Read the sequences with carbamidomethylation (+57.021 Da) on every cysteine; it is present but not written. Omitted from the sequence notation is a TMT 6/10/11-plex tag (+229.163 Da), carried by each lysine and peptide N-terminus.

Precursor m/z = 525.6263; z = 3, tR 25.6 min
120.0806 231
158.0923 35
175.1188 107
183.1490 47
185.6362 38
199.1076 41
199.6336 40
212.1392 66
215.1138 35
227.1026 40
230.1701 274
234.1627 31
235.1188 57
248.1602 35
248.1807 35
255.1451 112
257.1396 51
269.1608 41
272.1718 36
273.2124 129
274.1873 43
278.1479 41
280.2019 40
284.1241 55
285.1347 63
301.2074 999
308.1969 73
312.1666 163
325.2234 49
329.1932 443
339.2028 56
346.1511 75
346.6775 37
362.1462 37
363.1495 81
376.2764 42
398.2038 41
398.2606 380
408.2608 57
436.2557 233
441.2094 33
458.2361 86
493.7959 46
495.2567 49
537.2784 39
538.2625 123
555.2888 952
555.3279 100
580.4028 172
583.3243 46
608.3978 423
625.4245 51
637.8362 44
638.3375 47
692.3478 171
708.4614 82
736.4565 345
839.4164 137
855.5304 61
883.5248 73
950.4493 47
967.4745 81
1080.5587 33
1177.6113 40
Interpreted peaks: 120.0806 is immonium F, 158.0923 is y1-NH3, 175.1188 is y1, 199.1076 is int PE-CO, 227.1026 is int PE, 230.1701 is whole tag, 235.1188 is int HP, 255.1451 is y2-NH3, 257.1396 is int FH-CO, 272.1718 is y2, 273.2124 is a1, 278.1479 is y5²⁺, 284.1241 is int PEG, 285.1347 is int FH, 301.2074 is b1, 308.1969 is int PPL, 312.1666 is y3-NH3, 329.1932 is y3, 339.2028 is int PLQ, 346.6775 is y6²⁺, 398.2606 is b2, 436.2557 is int PPLQ, 441.2094 is y4-NH3, 458.2361 is y4, 537.2784 is y5-H2O, 538.2625 is y5-NH3, 555.2888 is y5, 580.4028 is a4, 583.3243 is int PPLQF, 608.3978 is b4, 637.8362 is y11²⁺, 638.3375 is y11²⁺+i, 692.3478 is y6, 708.4614 is a5, 736.4565 is b5, 839.4164 is y7, 855.5304 is a6, 883.5248 is b6, 950.4493 is y8-NH3, 967.4745 is y8, 1080.5587 is y9, 1177.6113 is y10
Assignment: APPLQFHPEGPR
Probability correct: 99%
Molecular formula: C70[13C]4H112N19[15N]O18 | Theoretical neutral mass: 1573.8568 Da | Explained intensity: 86% | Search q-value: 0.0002 | Residues whose order the peaks leave open: none

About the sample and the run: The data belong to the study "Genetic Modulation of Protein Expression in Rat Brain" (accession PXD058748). Organism: Rattus norvegicus. Protease used: trypsin. Run on Orbitrap Fusion, fragmented with HCD.